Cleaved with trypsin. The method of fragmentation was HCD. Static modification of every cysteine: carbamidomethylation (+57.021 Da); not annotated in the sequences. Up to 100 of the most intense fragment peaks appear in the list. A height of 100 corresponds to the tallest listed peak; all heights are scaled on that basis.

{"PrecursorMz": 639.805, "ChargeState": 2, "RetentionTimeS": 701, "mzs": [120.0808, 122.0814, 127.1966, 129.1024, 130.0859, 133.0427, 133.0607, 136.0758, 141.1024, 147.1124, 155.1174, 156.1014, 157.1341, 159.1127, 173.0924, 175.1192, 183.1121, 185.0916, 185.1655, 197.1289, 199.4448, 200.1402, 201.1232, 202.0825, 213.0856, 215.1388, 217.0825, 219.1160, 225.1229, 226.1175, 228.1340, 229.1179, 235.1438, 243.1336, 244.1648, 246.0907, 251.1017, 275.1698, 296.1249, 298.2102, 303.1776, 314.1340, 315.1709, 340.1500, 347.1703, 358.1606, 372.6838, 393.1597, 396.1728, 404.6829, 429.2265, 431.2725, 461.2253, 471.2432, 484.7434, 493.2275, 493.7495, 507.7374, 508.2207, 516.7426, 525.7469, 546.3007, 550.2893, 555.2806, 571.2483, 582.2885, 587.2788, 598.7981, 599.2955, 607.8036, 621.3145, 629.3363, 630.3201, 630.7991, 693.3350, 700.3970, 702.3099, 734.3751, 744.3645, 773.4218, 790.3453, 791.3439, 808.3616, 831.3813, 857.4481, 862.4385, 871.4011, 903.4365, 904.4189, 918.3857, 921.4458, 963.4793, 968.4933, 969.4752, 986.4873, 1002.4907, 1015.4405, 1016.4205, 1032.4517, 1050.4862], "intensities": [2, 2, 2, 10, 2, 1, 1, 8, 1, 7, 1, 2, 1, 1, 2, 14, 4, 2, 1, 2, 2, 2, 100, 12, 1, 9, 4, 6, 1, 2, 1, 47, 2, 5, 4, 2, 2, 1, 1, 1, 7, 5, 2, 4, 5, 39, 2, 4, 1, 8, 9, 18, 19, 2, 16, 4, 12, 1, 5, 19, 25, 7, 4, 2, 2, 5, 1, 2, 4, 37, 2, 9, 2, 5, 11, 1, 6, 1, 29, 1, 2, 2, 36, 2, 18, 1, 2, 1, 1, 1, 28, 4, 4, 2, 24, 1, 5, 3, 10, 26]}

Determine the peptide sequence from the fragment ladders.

Precursor (2+) at m/z 639.805: neutral mass 1277.595 Da.

In the y series, reading runs from the C-terminus and begins at water plus a proton (19.018):
y1 175.1192: +156.1014 = R
y2 303.1776: +128.0584 = Q
y3 431.2725: +128.0949 = K
y4 546.3007: +115.0282 = D
y5 693.3350: +147.0343 = M(+15.99)
y6 808.3616: +115.0266 = D
y7 921.4458: +113.0842 = L/I
y8 1050.4862: +129.0404 = E
Last y ion to MH+: 228.12 = a gap, perhaps D + L/I, or E + V

Stepping through the b ions from the N-terminus, beginning from a proton (1.007):
b2 229.1179: +228.1106 = a gap, perhaps D + L/I, or E + V, or M + P
b3 358.1606: +129.0427 = E
b4 471.2432: +113.0826 = L/I

Sequence with mass gaps: <228.1106>ELDM[Oxidation]DKQR. L is written for L/I.

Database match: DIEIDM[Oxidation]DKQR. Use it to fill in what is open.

228.1106 = DI (calculated 228.111)
The whole peptide comes to 1277.592 Da, against 1277.595 measured.

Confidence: 99%
Explained peaks: y1 (175.1192), a2 (201.1232), IE-CO internal (215.1388), IE-H2O internal (225.1229), b2 (229.1179), IE internal (243.1336), y2 (303.1776), y5-CH4SO++ (315.1709), b3-H2O (340.1500), y5++ (347.1703), b3 (358.1606), y6-CH4SO++ (372.6838), y6-NH3++ (396.1728), y6++ (404.6829), y7-CH4SO++ (429.2265), y3 (431.2725), y7++ (461.2253), b4 (471.2432), y8-CH4SO++ (493.7495), y8-H2O++ (516.7426), y8++ (525.7469), y4 (546.3007), y9-CH4SO++ (550.2893), y9++ (582.2885), precursor-CH4SO++ (607.8036), y5-CH4SO (629.3363), precursor-H2O++ (630.7991), y5 (693.3350), y6-CH4SO (744.3645), y6-H2O (790.3453), y6 (808.3616), y7-CH4SO (857.4481), y7-H2O (903.4365), y7-NH3 (904.4189), y7 (921.4458), y8-CH4SO (986.4873), y8 (1050.4862)